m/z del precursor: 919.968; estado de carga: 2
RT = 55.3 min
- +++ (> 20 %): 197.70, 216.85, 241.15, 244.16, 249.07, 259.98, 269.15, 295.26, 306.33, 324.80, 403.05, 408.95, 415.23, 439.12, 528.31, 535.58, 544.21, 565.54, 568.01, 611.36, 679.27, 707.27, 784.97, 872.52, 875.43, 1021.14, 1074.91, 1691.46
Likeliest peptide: [+26.0157]-IEC[+57.0215]DYFIPLFGLTPK [40%]
Assigned peaks: 269.15: b2+ | 544.21: b4+ | 241.15: a2+ | 872.52: y8+ | 439.12: int. C[+57.0215]DY | 244.16: y2+ | 707.27: b5+ | 528.31: int. PLFGL | 415.23: int. PLFG | 679.27: a5+

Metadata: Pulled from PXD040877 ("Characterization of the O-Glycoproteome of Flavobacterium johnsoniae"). Organism(s): Flavobacterium johnsoniae UW101. Experimental condition: strain: UW101; material: soluble fraction; extract: SDS-PAGE gel bands, trypsin digest. Enzyme: trypsin. Spectra were acquired on Orbitrap Fusion Lumos.